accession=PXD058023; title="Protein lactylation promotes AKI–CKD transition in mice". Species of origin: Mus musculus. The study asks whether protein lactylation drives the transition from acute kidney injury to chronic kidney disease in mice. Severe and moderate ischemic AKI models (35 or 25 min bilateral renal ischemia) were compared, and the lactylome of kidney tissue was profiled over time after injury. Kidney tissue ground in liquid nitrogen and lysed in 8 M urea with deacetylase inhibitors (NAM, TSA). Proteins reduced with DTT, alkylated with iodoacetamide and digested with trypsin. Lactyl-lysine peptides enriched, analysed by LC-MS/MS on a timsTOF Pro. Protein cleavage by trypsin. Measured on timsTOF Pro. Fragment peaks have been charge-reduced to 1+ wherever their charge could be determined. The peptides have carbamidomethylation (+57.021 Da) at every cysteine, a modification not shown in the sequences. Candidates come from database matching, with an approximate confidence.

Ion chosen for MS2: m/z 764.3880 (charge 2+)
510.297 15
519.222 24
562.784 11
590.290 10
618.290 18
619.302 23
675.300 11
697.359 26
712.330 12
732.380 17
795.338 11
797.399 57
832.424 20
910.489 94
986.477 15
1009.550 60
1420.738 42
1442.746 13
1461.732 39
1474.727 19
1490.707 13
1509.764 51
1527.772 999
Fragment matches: 510.297 is y4 | 797.399 is y7 +TGE | 910.489 is y8 +L | 1009.550 is y9 +V | 519.222 is b4 | 618.290 is b5 +V | 832.424 is b7 +LT | 1527.772 is p
Top hit: SCGK[+86.0368]VLTGEYISK [tentative]
Precursor neutral mass: 1526.761 Da